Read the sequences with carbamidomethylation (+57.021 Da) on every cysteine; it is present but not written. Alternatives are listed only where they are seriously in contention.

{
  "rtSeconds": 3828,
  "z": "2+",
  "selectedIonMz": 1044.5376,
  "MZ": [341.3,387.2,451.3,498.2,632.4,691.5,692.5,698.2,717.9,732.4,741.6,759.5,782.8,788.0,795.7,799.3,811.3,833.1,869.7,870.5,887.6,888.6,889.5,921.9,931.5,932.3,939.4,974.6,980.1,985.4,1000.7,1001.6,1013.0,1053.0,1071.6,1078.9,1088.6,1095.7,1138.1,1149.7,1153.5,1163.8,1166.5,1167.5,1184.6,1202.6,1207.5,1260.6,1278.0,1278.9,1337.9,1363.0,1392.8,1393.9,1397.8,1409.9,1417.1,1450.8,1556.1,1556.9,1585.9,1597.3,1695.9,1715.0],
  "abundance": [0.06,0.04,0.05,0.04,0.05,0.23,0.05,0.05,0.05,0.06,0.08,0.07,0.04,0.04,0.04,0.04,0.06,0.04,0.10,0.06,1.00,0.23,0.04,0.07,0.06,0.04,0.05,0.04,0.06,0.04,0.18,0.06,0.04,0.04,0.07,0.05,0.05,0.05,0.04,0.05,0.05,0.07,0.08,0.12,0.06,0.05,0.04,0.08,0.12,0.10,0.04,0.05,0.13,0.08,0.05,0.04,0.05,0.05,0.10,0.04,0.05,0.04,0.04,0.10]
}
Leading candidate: INFGTYDNYIPVSELSKK, 90%
Modified residues: none | Molecular formula: C96H146N22O30 | Share of listed intensity explained: 47% | Cleavages seen: 5 of 17 | Species: Sus scrofa | Measured neutral mass: 2087.061 Da | Order not shown by the fragments: I1-Y6, D7-N8, P11-V12, S13-K18
Explained peaks: 691.5 y6, 887.6 y8, 1000.7 y9, 1163.8 y10, 1392.8 y12, 1088.6 b9, 1397.8 b12, 869.7 y8-H2O, 1071.6 b9-NH3, 1184.6 b10-NH3, 1585.9 a14, 692.5 y6 M+1, 888.6 y8 M+1, 1001.6 y9 M+1, 1393.9 y12 M+1

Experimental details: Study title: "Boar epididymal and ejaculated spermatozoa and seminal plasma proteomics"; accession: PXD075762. The sample originates from Sus scrofa domesticus. Experimental condition: strain: Pietrain; material: epididymal spermatozoa; health: mature fertile; fraction: gel band 19; extract: SDS extraction, SDS-PAGE in-gel tryptic digest. Proteins were cut into peptides with trypsin. The mass spectrometer used was LTQ Orbitrap Velos, with CID as the fragmentation method. Expect fragment mass errors of up to 0.5 m/z.